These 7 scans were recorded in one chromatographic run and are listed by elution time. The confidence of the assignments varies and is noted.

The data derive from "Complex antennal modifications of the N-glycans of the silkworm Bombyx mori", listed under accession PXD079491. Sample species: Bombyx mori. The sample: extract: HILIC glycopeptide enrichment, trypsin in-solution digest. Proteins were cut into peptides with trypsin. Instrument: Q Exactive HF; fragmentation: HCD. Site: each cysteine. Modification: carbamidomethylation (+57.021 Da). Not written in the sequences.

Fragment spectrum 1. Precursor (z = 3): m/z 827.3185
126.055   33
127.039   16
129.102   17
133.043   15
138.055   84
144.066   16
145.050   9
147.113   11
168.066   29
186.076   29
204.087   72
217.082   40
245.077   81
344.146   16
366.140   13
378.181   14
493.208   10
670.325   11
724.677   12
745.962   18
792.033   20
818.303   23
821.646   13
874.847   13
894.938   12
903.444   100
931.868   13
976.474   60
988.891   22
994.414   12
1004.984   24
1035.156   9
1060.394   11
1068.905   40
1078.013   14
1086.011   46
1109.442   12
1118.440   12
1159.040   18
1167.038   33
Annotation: {"147.113": "y(1) +K", "378.181": "y(3) +CA", "493.208": "y(4) +D", "994.414": "y(9)", "1109.442": "y(10) +D", "818.303": "y(14)(2+)", "874.847": "y(15)(2+) +I", "931.868": "y(16)(2+) +N", "988.891": "y(17)(2+) +N", "1068.905": "y(18)(2+) +C", "1118.440": "y(19)(2+) +V", "745.962": "y(19)(3+)", "245.077": "b(2) +DE", "344.146": "b(3) +V", "129.102": "y(1)-18", "1060.394": "y(18)-17(2+)", "217.082": "a(2)", "821.646": "precursor-17(3+)", "133.043": "C(cam) immonium"}
Ranked matches:
1) DEVCNNINDCHDGTDEVDCAK (confidence 0.99)
Precursor mass error: +0.6 ppm
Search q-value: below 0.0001

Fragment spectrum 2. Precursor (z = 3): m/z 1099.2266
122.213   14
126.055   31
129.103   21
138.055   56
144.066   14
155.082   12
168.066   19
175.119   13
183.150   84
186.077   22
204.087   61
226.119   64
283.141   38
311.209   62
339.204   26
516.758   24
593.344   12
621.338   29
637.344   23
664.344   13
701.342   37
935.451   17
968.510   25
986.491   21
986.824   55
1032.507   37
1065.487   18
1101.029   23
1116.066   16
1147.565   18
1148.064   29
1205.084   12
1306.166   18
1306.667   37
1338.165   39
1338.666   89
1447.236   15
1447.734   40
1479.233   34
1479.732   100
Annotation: {"175.119": "y(1) +R", "701.342": "y(6)", "935.451": "y(8) +PH", "1032.507": "y(9) +P", "516.758": "y(9)(2+)", "1147.565": "y(23)(2+)", "1338.165": "y(27)(2+)", "1479.233": "y(30)(2+) +PGQ", "226.119": "b(3) +AGP", "339.204": "b(4) +I", "621.338": "b(7) +PGQ", "637.344": "y(6)-64", "968.510": "y(9)-64", "1306.166": "y(27)-64(2+)", "1447.236": "y(30)-64(2+)", "311.209": "a(4)", "593.344": "a(7)", "283.141": "int(PGQ)", "1148.064": "y(23)(2+) isotope", "1306.667": "y(27)-64(2+) isotope", "1338.666": "y(27)(2+) isotope", "1447.734": "y(30)-64(2+) isotope", "1479.732": "y(30)(2+) isotope"}
Ranked matches:
1) AGPIPGQPGLNPQSLGPQSGPGQGAPPHPGQM(ox)PR (confidence 0.55)

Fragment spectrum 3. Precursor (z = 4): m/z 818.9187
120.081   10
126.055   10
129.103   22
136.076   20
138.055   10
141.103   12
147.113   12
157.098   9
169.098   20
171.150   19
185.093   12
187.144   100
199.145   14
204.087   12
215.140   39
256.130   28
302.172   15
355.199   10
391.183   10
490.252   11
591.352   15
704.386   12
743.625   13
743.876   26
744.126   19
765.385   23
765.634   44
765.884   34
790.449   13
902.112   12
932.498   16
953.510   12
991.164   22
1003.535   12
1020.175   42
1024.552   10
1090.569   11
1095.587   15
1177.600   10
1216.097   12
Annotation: {"147.113": "y(1) +K", "591.352": "y(5)", "790.449": "y(8) +GAA", "953.510": "y(9) +Y", "1024.552": "y(10) +A", "1095.587": "y(11) +A", "1216.097": "y(24)(2+)", "902.112": "y(27)(3+) +SSV", "991.164": "y(30)(3+) +PAV", "743.625": "y(30)(4+)", "1020.175": "y(31)(3+) +S", "765.385": "y(31)(4+)", "215.140": "b(2) +TI", "302.172": "b(3) +S", "129.103": "y(1)-18", "187.144": "a(2)", "141.103": "int(PA-28)", "157.098": "int(SP-28)", "169.098": "int(PA)", "185.093": "int(SP)", "256.130": "int(SPA)", "355.199": "int(SPAV)", "120.081": "F immonium", "136.076": "Y immonium", "743.876": "y(30)(4+) isotope", "744.126": "y(30)(4+) 2nd isotope", "765.634": "y(31)(4+) isotope", "765.884": "y(31)(4+) 2nd isotope"}
Ranked matches:
1) TISPAVSSVSSYSTHTAHGGHIAAYGAAPVFTK (confidence 0.90)
Precursor mass error: +6.0 ppm
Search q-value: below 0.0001
Probable second peptide in the scan: VVIKNEYGEDESSADLTIVDEK [z=3] - b(2) 199.145, y(3) 391.183, y(4) 490.252, y(6) 704.386, y(8) 932.498, y(9) 1003.535, y(10) 1090.569, y(11) 1177.600

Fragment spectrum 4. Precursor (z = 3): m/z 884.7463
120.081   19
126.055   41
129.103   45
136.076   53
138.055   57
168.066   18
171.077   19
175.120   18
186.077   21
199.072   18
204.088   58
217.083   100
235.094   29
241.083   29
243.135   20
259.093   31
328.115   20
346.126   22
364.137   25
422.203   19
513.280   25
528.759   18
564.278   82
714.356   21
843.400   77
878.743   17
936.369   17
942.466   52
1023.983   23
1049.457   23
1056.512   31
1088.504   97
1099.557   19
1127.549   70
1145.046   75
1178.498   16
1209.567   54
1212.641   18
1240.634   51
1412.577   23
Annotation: {"235.094": "y(2) +ES", "364.137": "y(3) +E", "1412.577": "y(12)", "513.280": "b(4)", "714.356": "b(6) +SN", "843.400": "b(7) +E", "422.203": "b(7)(2+)", "942.466": "b(8) +V", "1056.512": "b(9) +N", "528.759": "b(9)(2+)", "1127.549": "b(10) +A", "564.278": "b(10)(2+)", "1240.634": "b(11) +I", "1023.983": "b(18)(2+)", "1088.504": "b(19)(2+) +E", "1145.046": "b(20)(2+) +I", "1209.567": "b(21)(2+) +E", "217.083": "y(2)-18", "346.126": "y(3)-18", "1099.557": "a(10)", "1212.641": "a(11)", "878.743": "precursor-18(3+)", "241.083": "int(EE-18)", "243.135": "int(EI)", "259.093": "int(EE)", "136.076": "Y immonium"}
Ranked matches:
1) RNEISNEVNAIGNDNDKYEIEES (confidence 0.99)
Precursor mass error: +8.4 ppm
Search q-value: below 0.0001
From protein: CN hydrolase domain-containing protein (A0A8R2APL8)

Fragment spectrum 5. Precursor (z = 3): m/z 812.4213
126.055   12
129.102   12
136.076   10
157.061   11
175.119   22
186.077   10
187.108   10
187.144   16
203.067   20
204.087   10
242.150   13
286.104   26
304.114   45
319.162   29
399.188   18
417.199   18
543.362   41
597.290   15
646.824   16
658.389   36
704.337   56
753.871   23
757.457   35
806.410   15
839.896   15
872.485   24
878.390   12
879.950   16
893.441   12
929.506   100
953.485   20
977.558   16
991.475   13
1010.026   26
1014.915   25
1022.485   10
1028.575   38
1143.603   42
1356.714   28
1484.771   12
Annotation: {"175.119": "y(1) +R", "543.362": "y(5)", "658.389": "y(6) +D", "757.457": "y(7) +V", "872.485": "y(8) +D", "929.506": "y(9) +G", "1028.575": "y(10) +V", "1143.603": "y(11) +D", "1356.714": "y(14) +GGV", "1484.771": "y(15) +Q", "879.950": "y(17)(2+) +HH", "953.485": "y(18)(2+) +F", "1010.026": "y(19)(2+) +L", "203.067": "b(2) +SD", "304.114": "b(3) +T", "417.199": "b(4) +I", "597.290": "b(11)(2+)", "646.824": "b(12)(2+) +V", "704.337": "b(13)(2+) +D", "753.871": "b(14)(2+) +V", "839.896": "b(16)(2+) +GD", "286.104": "b(3)-18", "399.188": "b(4)-18", "806.410": "precursor-18(3+)"}
Ranked matches:
1) SDTILFHHQGGVDVGDVDALAIR (confidence 0.99)
Precursor mass error: +7.4 ppm
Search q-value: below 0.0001
From protein: ATP-citrate synthase (A0A8R2R5N8)

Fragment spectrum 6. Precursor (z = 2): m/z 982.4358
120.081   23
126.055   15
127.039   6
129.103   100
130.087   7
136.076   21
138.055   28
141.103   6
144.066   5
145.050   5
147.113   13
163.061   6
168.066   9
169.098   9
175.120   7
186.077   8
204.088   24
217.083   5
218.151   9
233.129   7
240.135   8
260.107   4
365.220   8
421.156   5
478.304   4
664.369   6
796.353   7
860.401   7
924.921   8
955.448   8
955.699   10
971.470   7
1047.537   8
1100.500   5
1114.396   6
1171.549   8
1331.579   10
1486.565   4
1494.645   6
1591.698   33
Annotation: {"147.113": "y(1) +K", "218.151": "y(2) +A", "365.220": "y(3) +F", "478.304": "y(4) +L", "664.369": "y(6) +GE", "971.470": "y(8) +CF", "1171.549": "y(10) +AE", "1331.579": "y(11) +C", "1494.645": "y(12) +Y", "1591.698": "y(13) +P", "796.353": "y(13)(2+)", "860.401": "y(14)(2+) +K", "924.921": "y(15)(2+) +E", "1486.565": "b(12)", "129.103": "y(1)-18", "130.087": "y(1)-17", "217.083": "a(2)", "421.156": "int(PYC)", "120.081": "F immonium", "136.076": "Y immonium"}
Ranked matches:
1) DEKPYCAECFGELFAK (confidence 0.99)
Precursor mass error: +4.0 ppm
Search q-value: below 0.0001

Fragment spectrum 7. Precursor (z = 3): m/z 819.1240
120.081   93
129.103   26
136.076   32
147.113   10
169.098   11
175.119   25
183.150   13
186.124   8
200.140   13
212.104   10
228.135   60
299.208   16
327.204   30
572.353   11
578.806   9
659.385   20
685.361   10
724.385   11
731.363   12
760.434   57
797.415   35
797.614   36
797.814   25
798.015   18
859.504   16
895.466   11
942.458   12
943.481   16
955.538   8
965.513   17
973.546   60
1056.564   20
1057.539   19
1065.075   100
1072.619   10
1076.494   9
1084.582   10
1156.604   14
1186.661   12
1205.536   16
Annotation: {"175.119": "y(1) +R", "572.353": "y(5)", "659.385": "y(6) +S", "760.434": "y(7) +T", "859.504": "y(8) +V", "973.546": "y(9) +N", "1072.619": "y(10) +V", "1186.661": "y(11) +N", "1065.075": "y(20)(2+)", "228.135": "b(3) +GGI", "327.204": "b(4) +V", "955.538": "y(9)-18", "1056.564": "y(20)-17(2+)", "200.140": "a(3)", "299.208": "a(4)", "120.081": "F immonium"}
Ranked matches:
1) GGIVPPSFTLTAQNVNVTSGQLVR (confidence 0.90)
Precursor mass error: +11.0 ppm
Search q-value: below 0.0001
From protein: KETTIN (Bmkettin, Q8T103)